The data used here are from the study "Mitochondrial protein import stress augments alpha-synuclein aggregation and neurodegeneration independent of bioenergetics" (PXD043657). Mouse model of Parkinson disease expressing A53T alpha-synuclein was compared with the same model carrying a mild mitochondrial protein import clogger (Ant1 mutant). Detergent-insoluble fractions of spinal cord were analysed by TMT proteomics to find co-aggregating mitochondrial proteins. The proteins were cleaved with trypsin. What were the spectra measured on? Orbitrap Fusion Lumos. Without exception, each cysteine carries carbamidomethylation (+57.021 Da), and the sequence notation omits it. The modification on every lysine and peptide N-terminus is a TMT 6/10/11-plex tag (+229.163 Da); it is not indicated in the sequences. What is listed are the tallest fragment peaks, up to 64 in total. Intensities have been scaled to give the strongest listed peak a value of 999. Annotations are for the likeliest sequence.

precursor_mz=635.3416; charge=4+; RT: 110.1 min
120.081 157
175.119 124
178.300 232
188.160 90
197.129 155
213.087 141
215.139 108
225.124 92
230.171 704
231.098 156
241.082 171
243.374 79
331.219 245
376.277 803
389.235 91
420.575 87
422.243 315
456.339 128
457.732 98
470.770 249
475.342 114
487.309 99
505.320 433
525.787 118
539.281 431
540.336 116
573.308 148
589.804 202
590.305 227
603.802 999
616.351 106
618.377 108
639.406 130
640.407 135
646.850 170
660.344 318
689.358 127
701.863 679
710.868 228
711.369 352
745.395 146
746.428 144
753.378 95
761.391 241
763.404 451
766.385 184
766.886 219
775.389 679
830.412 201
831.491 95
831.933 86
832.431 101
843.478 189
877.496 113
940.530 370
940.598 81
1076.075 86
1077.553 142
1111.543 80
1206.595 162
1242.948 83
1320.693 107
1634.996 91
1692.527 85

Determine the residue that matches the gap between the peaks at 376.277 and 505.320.
The gap is 129.043, which matches glutamate (E), residue mass 129.043.

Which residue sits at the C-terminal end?
K, that is, lysine.

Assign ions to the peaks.
imm(F) = 120.081, internal LT-H2O = 197.129, internal ET-H2O = 213.087, internal LT = 215.139, intact tag = 230.171, internal ET = 231.098, y1 = 376.277, y2-H2O = 487.309, y2 = 505.320, b7++ = 539.281, b8++ = 603.802, y3-H2O = 616.351, b9++ = 660.344, b10-H2O++ = 701.863, b10++ = 710.868, b10++ 13C = 711.369, y4-H2O = 745.395, y4 = 763.404, b11-H2O++ = 766.385, b11-H2O++ 13C = 766.886, b11++ = 775.389, b12++ = 831.933, b12++ 13C = 832.431, b7 = 1077.553, b8 = 1206.595

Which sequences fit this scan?
RFEETGQELTELLEEEK (confidence 0.99)